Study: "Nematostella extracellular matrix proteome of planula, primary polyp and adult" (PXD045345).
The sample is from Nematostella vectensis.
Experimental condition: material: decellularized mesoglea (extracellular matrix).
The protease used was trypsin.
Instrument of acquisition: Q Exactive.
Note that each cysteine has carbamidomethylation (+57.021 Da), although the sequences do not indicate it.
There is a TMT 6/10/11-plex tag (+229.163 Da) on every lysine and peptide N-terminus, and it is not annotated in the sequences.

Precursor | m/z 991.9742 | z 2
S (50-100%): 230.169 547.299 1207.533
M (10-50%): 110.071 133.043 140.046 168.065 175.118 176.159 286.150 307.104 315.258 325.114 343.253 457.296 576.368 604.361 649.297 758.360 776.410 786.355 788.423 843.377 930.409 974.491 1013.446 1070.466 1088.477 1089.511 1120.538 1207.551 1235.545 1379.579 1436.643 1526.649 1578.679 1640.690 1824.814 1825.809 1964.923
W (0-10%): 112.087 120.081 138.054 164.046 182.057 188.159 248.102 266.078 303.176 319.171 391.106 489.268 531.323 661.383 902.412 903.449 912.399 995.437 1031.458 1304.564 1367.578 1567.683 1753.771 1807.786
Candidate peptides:
1) INFGDSEQNSDMLQR: confident, 99%
Calculated mass: 1981.9366 Da
Error: -1.4 ppm
Intensity explained: 49%
Cleavages seen: 10 of 14
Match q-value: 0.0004
Protein's organism: Nematostella vectensis
Fragment assignments: 112.09 -> immonium R-NH3; 120.08 -> immonium F; 175.12 -> y1; 230.17 -> whole tag; 286.15 -> y2-NH3; 303.18 -> y2; 315.26 -> a1; 343.25 -> b1; 457.30 -> b2; 547.30 -> y4; 576.37 -> a3; 604.36 -> b3; 661.38 -> b4; 776.41 -> b5; 1120.54 -> b8; 1207.53 -> y10; 1379.58 -> y12; 1436.64 -> b11; 1526.65 -> y13; 1567.68 -> b12; 1640.69 -> y14